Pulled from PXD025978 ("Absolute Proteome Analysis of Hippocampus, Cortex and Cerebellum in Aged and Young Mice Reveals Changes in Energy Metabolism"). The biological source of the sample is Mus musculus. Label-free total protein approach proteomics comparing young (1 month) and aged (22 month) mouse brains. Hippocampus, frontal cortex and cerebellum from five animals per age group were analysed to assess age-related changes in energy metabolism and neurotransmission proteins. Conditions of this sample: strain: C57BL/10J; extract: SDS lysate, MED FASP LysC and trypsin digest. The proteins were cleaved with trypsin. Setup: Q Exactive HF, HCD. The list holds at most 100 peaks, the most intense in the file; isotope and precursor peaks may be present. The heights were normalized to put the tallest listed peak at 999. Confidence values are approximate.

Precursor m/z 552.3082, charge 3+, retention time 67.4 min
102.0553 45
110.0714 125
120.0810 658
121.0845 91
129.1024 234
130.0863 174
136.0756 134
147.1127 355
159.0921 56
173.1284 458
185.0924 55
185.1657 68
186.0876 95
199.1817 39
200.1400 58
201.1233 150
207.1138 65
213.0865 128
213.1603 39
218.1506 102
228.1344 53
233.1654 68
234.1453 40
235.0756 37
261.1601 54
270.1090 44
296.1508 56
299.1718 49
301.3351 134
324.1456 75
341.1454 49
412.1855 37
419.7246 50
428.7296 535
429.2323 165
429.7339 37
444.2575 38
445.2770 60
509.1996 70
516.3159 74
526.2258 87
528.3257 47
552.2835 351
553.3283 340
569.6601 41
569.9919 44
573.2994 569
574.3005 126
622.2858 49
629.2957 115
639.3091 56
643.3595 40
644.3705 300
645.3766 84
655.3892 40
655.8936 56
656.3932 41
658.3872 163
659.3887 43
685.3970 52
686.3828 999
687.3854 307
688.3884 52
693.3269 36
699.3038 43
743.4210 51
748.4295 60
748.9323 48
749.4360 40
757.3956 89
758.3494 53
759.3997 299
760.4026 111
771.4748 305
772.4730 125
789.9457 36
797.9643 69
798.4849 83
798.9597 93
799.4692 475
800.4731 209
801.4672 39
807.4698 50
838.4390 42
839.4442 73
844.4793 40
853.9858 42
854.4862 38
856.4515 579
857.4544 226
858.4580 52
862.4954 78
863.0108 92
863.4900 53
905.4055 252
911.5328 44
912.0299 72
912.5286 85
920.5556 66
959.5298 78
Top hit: SRTVELLPDGAANLAK
Probability correct: 0.99
PTMs: none; Monoisotopic mass: 1653.9050 Da; Precursor mass error: -1.3 ppm; Matched intensity: 59%; Protein's organism: Mus musculus; Observed mass: 1653.903 Da; Order not shown by the fragments: S1-V4, G10-A11, N13-L14
Peak identities: b6 = 686.3828, y9 = 856.4515, b5 = 573.2994, y9^2 = 428.7296, b7 = 799.4692, y1 = 147.1127, b6 iso1 = 687.3854, a7 = 771.4748, y7 = 644.3705, y8 = 759.3997, y1-H2O = 129.1024, y9 iso1 = 857.4544, b7 iso1 = 800.4731, y1-NH3 = 130.0863, y9^2 iso1 = 429.2323, a6 = 658.3872, y2-NH3 = 201.1233, int(PD) = 213.0865, b5 iso1 = 574.3005, a7 iso1 = 772.4730, y8 iso1 = 760.4026, y2 = 218.1506, int(AN) = 186.0876, int(PDGAAN) = 526.2258, y7 iso1 = 645.3766, y5 = 516.3159, y4 = 445.2770, y2-H2O = 200.1400, int(PD-CO) = 185.0924, int(NL) = 228.1344, b6 iso2 = 688.3884, y9 iso2 = 858.4580, y9-H2O^2 = 419.7246, int(PDGA) = 341.1454, int(ANL) = 299.1718, immonium E = 102.0553, int(PDG) = 270.1090, a6 iso1 = 659.3887, y9-H2O = 838.4390, b4 = 444.2575, int(PDGAA) = 412.1855, y9^2 iso2 = 429.7339